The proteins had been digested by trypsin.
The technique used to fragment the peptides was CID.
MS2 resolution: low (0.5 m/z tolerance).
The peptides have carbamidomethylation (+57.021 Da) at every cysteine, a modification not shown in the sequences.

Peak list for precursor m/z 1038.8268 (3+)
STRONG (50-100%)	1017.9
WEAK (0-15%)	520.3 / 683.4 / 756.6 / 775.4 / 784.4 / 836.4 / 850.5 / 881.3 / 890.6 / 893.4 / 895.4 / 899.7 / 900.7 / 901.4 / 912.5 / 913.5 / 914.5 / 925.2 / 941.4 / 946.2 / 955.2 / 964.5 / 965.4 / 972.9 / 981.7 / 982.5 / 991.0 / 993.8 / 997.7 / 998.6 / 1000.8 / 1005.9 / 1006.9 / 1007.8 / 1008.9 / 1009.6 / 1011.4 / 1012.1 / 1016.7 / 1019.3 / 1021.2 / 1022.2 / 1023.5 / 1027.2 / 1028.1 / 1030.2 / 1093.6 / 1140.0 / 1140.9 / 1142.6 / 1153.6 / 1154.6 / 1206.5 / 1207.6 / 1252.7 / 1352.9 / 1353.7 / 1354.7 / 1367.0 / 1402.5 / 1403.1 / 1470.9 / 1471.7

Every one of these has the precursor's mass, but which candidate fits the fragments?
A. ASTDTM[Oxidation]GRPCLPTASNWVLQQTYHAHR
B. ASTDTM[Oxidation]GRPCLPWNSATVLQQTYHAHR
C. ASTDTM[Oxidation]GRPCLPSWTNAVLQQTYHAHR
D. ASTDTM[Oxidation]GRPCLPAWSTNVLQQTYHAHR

Choice B, ASTDTM[Oxidation]GRPCLPWNSATVLQQTYHAHR.

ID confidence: 99%
Identified fragments: 914.5 is y23^3+; 1153.6 is y9; 1206.5 is b11; 912.5 is y7; 784.4 is y6; 955.2 is y16^2+; 1154.6 is y9 M+1; 1023.5 is y8-NH3; 683.4 is y5; 520.3 is y4; 913.5 is y7 M+1; 1252.7 is y10; 1353.7 is y11; 1354.7 is y11 M+1; 836.4 is b8; 895.4 is y7-NH3